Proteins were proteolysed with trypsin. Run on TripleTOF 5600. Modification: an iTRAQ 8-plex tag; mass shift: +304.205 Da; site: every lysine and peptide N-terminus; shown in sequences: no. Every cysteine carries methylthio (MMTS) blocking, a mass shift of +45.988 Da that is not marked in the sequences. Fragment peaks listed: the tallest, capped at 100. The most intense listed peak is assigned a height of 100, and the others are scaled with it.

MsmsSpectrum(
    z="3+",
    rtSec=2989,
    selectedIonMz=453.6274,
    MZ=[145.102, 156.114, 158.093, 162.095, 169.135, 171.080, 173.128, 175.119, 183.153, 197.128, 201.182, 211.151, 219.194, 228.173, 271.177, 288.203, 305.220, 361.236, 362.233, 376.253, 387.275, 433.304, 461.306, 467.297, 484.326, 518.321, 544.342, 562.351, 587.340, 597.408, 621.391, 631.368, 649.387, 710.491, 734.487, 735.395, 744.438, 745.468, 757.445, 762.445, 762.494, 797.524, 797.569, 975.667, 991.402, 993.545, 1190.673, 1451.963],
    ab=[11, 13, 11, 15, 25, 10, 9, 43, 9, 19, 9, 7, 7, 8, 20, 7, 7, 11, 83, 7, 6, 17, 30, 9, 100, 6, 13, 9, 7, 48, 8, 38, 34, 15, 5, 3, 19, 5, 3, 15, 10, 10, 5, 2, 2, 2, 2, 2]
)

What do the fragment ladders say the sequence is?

The 3+ precursor ion, m/z 453.6274, has neutral mass 1357.860 Da.

y ladder from the C-terminus, baseline water + proton = 19.018:
y1 175.119: +156.101 = R
y2 288.203: +113.084 = L/I
y3 387.275: +99.072 = V
y4 484.326: +97.051 = P
y5 597.408: +113.082 = L/I
y6 710.491: +113.083 = L/I
y7 797.524: +87.033 = S
Mass difference, last y ion to MH+: 561.34 = a gap that fits R + T, after taking off the terminal +304.21 (order open)

Starting from a proton (1.007), the b series reads from the N-terminus:
b1 362.233: +361.226 = G with the terminal +304.21
b2 461.306: +99.073 = V
b3 562.351: +101.045 = T
b4 649.387: +87.036 = S

The spectrum is assigned to GVTSILPVLR, calculated mass 1357.860 Da. Caveat: nothing in these steps tells L from I.

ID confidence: 99%
Fragment matches: {"y1 +R": 175.119, "y2 +L": 288.203, "y3 +V": 387.275, "y4 +P": 484.326, "y5 +L": 597.408, "y6 +I": 710.491, "y7 +S": 797.524, "b1 +G": 362.233, "b2 +V": 461.306, "b3 +T": 562.351, "b4 +S": 649.387, "y1-NH3": 158.093, "y2-NH3": 271.177, "y4-NH3": 467.297, "b3-H2O": 544.342, "b4-H2O": 631.368, "a2": 433.304, "a4": 621.391, "PV-CO internal": 169.135, "PV internal": 197.128}